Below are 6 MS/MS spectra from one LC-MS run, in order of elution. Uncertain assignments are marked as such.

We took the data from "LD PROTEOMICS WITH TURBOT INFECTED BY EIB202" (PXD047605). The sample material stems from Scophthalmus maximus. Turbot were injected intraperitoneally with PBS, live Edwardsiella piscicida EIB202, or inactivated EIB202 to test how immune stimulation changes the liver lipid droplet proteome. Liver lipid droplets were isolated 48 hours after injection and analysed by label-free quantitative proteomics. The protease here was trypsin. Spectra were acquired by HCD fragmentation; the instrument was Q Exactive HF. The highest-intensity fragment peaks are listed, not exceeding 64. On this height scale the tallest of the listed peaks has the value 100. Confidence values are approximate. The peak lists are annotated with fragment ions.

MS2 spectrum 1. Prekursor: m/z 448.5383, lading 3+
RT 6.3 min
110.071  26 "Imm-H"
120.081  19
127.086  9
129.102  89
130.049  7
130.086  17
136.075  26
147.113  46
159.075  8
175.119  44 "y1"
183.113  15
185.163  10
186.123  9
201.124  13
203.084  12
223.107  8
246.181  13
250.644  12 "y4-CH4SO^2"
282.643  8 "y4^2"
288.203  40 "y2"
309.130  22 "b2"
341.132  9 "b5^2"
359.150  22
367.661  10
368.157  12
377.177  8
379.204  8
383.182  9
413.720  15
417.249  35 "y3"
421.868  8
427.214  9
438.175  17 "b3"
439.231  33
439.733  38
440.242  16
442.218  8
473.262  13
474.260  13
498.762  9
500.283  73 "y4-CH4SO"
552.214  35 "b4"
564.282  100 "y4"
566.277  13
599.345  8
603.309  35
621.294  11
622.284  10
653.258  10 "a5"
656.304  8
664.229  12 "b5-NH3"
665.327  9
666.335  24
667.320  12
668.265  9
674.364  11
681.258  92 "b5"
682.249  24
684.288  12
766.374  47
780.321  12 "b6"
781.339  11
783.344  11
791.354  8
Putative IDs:
1. (cam)-NHENEVM(ox)ELR (0.50)
2. NH(cam)ENEVM(ox)ELR (0.25)
3. other (0.25)
The site of the modification is ambiguous.

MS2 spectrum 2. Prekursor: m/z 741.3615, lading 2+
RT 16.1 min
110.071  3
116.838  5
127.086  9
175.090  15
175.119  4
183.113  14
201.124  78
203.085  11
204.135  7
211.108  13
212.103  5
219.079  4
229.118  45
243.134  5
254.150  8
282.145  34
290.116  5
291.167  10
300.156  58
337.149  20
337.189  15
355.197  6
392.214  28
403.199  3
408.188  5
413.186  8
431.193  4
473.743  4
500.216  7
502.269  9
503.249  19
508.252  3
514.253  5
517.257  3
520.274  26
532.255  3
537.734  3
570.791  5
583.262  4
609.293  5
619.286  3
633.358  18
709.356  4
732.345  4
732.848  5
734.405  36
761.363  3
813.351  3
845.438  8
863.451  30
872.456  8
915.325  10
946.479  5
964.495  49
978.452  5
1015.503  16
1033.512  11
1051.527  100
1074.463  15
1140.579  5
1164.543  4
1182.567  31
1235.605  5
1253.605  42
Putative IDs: unassigned

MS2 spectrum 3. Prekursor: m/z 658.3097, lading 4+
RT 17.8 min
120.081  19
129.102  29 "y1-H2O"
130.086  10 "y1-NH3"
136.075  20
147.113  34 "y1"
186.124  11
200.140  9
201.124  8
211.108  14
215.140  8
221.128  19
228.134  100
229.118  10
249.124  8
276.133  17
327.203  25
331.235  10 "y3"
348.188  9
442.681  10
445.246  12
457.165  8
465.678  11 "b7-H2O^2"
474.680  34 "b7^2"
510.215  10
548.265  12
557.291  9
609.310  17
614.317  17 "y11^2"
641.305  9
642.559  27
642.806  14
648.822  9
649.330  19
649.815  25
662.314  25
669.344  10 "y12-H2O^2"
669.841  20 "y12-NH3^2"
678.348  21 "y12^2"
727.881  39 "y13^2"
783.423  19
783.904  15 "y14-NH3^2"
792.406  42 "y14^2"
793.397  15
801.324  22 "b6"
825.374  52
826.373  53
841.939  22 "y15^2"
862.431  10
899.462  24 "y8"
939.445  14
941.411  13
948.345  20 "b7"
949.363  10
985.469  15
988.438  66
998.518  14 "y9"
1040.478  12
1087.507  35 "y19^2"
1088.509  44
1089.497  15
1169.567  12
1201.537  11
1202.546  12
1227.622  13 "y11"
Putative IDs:
1. TW(diox)HESQM(ox)VEVQTQVSHNTEALK (0.80)
2. other (0.20)

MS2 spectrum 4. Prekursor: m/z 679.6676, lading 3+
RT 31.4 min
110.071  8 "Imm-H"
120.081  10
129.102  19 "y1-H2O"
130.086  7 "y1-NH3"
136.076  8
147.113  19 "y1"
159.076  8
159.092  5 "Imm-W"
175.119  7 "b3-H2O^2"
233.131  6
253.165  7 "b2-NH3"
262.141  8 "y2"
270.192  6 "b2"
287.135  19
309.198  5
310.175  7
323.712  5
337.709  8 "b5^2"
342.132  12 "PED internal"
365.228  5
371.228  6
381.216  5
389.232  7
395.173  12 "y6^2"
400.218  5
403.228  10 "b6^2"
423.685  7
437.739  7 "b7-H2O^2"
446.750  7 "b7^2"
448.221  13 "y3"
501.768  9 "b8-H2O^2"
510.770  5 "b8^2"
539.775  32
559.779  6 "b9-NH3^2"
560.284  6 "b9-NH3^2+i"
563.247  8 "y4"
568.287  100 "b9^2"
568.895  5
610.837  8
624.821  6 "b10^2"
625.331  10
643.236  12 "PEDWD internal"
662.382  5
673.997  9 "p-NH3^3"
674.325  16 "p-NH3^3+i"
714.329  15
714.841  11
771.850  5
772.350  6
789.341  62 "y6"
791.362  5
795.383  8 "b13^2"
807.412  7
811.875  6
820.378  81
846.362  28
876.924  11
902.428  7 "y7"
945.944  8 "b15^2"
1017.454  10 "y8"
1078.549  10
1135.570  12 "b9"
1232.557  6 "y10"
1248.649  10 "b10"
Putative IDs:
1. LRPH(cam)LMSQDIPEDWDK (0.60)
2. LRPHLM(cam)SQDIPEDWDK (0.15)
3. other (0.25)
The site of the modification is ambiguous.

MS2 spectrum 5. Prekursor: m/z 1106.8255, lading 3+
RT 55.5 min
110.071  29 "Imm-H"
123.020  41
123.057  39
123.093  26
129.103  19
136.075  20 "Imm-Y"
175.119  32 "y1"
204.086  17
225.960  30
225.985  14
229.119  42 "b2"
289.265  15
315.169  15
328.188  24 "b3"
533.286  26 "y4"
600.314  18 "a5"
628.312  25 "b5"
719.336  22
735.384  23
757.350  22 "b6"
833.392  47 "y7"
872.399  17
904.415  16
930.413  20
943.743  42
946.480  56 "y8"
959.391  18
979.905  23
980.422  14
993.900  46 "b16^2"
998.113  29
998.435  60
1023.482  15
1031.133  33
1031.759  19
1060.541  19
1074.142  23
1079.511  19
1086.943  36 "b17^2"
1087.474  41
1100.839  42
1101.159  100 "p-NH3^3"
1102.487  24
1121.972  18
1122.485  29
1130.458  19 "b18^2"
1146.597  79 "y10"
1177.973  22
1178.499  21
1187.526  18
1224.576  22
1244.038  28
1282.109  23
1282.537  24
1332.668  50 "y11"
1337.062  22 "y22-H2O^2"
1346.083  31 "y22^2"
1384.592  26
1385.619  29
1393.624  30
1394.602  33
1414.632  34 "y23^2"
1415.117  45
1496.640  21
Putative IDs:
1. VEVYHEDSWGTVC(cam)DDH(cam)WSIINADVVC(cam)R (0.40)
2. VEVYHED(cam)SWGTVC(cam)DDHWSIINADVVC(cam)R (0.15)
3. VEVYHEDSWGTVC(cam)D(cam)DHWSIINADVVC(cam)R (0.05)
4. VEVYHEDSWGTVC(cam)DD(cam)HWSIINADVVC(cam)R (0.05)
5. other (0.35)
The site of the modification is ambiguous.

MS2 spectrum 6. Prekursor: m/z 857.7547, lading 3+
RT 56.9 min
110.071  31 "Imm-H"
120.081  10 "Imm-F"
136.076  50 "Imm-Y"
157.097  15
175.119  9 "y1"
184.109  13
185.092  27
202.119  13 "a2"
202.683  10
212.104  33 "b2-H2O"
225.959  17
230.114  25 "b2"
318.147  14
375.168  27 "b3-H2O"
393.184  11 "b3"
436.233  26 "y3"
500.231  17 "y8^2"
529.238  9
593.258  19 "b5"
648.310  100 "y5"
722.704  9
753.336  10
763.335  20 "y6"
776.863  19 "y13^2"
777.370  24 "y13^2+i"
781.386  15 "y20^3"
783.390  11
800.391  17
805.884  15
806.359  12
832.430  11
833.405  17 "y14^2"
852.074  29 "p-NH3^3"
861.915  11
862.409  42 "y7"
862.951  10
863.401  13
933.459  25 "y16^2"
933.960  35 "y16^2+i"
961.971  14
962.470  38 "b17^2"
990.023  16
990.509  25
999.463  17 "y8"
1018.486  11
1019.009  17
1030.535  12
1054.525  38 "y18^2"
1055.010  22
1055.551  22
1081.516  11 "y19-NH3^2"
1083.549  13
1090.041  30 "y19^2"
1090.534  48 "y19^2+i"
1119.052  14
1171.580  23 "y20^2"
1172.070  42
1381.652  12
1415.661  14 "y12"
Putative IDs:
1. (cam)-ATYAELSILHSDTLHVDPDNFR (0.65)
2. other (0.35)